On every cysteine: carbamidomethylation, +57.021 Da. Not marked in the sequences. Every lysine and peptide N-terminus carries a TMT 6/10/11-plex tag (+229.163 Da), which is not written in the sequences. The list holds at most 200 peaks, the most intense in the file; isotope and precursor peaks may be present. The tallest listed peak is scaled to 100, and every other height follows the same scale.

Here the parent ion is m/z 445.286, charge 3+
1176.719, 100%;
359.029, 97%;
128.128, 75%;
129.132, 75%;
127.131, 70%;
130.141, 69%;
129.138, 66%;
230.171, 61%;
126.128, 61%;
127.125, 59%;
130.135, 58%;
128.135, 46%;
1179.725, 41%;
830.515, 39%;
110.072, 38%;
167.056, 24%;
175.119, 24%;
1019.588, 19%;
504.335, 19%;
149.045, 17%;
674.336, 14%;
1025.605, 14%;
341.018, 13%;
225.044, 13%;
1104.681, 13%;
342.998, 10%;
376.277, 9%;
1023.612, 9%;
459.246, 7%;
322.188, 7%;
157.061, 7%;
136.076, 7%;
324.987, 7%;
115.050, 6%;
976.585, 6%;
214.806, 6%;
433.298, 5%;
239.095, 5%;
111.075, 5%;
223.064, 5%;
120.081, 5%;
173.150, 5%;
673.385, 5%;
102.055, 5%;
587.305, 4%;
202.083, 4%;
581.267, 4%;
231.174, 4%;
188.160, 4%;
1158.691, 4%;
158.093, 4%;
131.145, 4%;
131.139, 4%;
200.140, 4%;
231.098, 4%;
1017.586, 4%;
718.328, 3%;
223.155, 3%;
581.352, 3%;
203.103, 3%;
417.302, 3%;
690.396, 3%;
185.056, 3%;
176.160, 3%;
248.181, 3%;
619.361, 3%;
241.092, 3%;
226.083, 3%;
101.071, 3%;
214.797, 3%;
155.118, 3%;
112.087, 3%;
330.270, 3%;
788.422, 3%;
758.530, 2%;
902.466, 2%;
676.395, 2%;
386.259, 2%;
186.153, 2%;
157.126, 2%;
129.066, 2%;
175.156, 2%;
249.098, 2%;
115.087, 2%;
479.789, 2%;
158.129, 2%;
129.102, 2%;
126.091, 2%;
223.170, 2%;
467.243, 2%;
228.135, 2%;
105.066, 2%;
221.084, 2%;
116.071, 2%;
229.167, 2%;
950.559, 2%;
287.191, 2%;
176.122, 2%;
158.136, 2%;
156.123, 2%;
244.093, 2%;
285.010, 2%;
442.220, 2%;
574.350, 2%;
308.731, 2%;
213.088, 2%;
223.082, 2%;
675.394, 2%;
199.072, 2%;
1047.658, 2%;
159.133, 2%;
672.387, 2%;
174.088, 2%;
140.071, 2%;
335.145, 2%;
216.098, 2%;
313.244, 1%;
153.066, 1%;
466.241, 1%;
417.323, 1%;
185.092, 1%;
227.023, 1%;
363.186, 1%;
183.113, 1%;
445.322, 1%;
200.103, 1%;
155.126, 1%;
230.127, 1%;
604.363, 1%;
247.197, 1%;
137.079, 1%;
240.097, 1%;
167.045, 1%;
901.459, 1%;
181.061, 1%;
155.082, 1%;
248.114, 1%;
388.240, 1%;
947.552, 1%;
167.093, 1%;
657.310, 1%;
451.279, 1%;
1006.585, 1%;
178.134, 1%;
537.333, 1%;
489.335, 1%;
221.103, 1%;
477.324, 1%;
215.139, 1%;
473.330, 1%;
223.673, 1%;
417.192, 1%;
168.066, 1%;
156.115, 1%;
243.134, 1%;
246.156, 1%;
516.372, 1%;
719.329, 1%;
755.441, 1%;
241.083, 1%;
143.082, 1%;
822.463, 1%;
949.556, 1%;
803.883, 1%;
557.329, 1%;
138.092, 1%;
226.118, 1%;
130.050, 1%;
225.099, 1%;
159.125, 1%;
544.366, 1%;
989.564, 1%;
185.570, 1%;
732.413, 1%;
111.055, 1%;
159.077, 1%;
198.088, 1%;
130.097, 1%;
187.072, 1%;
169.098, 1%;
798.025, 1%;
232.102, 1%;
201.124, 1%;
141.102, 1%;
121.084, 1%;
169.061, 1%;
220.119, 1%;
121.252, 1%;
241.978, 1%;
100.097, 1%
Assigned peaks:
376.277 y1 +K
433.298 y2 +G
504.335 y3 +A
619.361 y4 +D
690.396 y5 +A
1047.658 y6 +K
287.191 b1 +G
830.515 b4 +KAD
451.279 b5^2 +A
479.789 b6^2 +G
672.387 y5-H2O
230.171 tag ion
126.128 reporter ion
127.125 reporter ion
127.131 reporter ion
128.128 reporter ion
128.135 reporter ion
129.132 reporter ion
129.138 reporter ion
130.135 reporter ion
130.141 reporter ion
131.139 reporter ion
131.145 reporter ion
231.174 tag ion 13C
Match: GKADAGK, 90%
Modified residues: only the fixed ones
Molecular formula: C50[13C]12H107N12[15N]3O16
Matched intensity: 49%
Precursor neutral mass: 1332.836 Da

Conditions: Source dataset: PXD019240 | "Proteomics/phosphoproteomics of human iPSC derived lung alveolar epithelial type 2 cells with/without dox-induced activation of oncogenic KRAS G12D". The material is from Homo sapiens. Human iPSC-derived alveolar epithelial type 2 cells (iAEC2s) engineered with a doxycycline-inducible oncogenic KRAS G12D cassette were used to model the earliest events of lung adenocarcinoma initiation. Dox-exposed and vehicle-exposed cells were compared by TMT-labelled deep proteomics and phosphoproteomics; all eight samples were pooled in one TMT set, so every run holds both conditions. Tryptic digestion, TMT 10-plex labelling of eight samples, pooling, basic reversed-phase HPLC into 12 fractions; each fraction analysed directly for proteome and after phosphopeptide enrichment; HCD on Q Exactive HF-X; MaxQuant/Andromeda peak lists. The peptides come from proteins digested with trypsin. The mass spectrometer used for acquisition was Q Exactive HF-X. Charge deconvolution was applied to those fragments whose charge was readable.